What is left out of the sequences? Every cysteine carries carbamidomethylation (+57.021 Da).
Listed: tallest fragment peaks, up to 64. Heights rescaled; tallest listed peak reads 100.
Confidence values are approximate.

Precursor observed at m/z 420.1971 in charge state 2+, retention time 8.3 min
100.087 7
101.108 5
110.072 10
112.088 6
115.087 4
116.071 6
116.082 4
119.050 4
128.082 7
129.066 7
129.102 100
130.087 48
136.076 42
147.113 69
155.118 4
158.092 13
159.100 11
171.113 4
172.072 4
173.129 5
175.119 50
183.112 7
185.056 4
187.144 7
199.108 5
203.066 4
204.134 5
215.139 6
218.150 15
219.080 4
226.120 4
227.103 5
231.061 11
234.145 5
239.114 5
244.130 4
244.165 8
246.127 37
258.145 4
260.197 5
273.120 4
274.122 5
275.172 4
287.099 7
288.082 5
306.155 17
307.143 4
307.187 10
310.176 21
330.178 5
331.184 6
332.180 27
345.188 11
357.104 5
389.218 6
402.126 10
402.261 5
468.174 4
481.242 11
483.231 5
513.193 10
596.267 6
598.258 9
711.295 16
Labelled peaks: 147.113 [y1 +K], 310.176 [y2 +Y], 481.242 [y4 +GN], 596.267 [y5 +D], 711.295 [y6 +D], 244.130 [b2 +KD], 129.102 [y1-H2O], 130.087 [y1-NH3], 226.120 [b2-H2O], 227.103 [b2-NH3], 513.193 [b5-NH3], 101.108 [a1], 287.099 [internal DGN], 288.082 [internal DDG], 402.126 [internal DDGN], 136.076 [Y immonium]
First choice: KDDGNYK
Confidence: 0.99
Modifications: none | Chemical formula: C35H54N10O14 | Calculated monoisotopic mass: 838.3821 Da | Bonds covered: 5 of 6 | Source protein: Green fluorescent protein (GFP, P42212) | Location: 101-107 | Measured neutral mass: 838.380 Da | Order not shown by the fragments: G4-N5

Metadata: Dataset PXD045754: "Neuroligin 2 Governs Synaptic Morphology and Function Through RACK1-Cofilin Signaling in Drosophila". The sample originates from Drosophila melanogaster. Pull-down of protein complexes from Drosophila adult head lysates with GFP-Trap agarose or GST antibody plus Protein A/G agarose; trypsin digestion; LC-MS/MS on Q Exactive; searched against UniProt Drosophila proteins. Experimental condition: extract: affinity pull-down. Proteolysis was carried out with trypsin. The instrument was Q Exactive, and the fragmentation method was HCD.